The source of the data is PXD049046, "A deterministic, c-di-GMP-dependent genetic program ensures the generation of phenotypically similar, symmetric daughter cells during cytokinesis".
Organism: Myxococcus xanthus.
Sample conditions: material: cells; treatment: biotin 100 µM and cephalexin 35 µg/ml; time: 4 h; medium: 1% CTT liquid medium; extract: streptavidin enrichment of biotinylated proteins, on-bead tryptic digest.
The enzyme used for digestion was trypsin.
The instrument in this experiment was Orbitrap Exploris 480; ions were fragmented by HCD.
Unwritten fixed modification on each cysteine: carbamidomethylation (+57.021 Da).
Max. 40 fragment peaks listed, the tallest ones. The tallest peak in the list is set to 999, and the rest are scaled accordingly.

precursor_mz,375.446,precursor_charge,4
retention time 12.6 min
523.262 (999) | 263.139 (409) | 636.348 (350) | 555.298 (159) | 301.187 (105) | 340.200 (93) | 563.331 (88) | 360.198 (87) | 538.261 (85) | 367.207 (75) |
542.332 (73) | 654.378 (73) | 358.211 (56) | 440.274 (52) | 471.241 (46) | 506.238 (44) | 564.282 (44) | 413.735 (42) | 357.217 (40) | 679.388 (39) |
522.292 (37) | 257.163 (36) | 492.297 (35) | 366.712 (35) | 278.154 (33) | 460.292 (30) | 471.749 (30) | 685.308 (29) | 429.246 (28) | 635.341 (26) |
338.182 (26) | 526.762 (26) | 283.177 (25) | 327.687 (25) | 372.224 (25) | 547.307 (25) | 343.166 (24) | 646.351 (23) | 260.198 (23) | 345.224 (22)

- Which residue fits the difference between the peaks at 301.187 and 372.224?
  Taking the difference yields 71.037, in agreement with alanine (A), residue mass 71.037.

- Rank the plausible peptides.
  #1 KTAAGEDFHAINPK 99%

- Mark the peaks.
  358.211 y3, 542.332 y5, 679.388 y6, 340.200 y6^2, 413.735 y7^2, 471.241 y8^2, 564.282 y10^2, 301.187 b3, 372.224 b4, 429.246 b5, 526.762 y9-H2O^2, 283.177 b3-H2O, 506.238 b10-NH3^2
Likely also present: GKAFGIR (2+, m/z 374.73): 257.163 b3, 345.224 y3, 492.297 y4, 563.331 y5